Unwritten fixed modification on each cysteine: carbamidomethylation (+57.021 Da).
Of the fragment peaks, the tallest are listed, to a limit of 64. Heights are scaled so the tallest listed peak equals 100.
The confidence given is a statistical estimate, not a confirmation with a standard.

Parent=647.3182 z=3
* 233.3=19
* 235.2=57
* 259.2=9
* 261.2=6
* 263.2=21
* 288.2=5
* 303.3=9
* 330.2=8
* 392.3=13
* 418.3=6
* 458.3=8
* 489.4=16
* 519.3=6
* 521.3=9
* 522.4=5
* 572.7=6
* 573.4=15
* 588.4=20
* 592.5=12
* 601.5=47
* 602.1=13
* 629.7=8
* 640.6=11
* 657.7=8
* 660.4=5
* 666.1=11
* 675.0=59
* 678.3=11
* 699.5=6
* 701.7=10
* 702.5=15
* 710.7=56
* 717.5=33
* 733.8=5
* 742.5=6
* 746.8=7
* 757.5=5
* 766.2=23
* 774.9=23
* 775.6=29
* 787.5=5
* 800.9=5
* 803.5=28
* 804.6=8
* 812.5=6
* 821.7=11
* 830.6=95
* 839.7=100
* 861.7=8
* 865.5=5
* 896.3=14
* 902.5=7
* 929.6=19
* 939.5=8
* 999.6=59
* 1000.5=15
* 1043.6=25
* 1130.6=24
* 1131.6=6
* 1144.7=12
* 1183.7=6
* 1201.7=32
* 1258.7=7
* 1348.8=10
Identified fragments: [(303.3, "y2 +RK"), (418.3, "y3 +D"), (489.4, "y4 +A"), (588.4, "y5 +V"), (717.5, "y6 +E"), (830.6, "y7 +L"), (929.6, "y8 +V"), (1043.6, "y9 +N"), (1144.7, "y10 +T"), (1201.7, "y11 +G"), (601.5, "y11^2"), (1348.8, "y12 +F"), (675.0, "y12^2"), (710.7, "y13^2 +A"), (774.9, "y14^2 +E"), (839.7, "y15^2 +E"), (263.2, "b2 +DF"), (392.3, "b3 +E"), (521.3, "b4 +E"), (261.2, "b4^2"), (699.5, "y6-H2O"), (812.5, "y7-H2O"), (1183.7, "y11-H2O"), (592.5, "y11-H2O^2"), (666.1, "y12-H2O^2"), (701.7, "y13-H2O^2"), (766.2, "y14-H2O^2"), (235.2, "a2")]
Putative peptide: DFEEAFGTNVLEVADRK
Confidence: 99%
PTMs: none
Molecular formula: C85H130N22O30
Calculated mass: 1938.9323 Da
Precursor mass error: +0.2 ppm
Matched intensity: 64%
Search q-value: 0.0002
Order not shown by the fragments: D1-F2, R16-K17

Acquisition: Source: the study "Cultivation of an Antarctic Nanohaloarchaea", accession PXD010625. Sample conditions: run type: fraction series; organism: Candidatus Nanohaloarchaeum antarcticus with Halorubrum lacusprofundi (enrichment co-culture); material: cells (whole cell protein extract); extract: SDS-PAGE gel slice, in-gel trypsin digest; fraction: gel slice 52-95 kDa. The proteins had been digested by trypsin. Analysis was carried out on Orbitrap Fusion Lumos. Fragment m/z values are accurate only to about 0.5.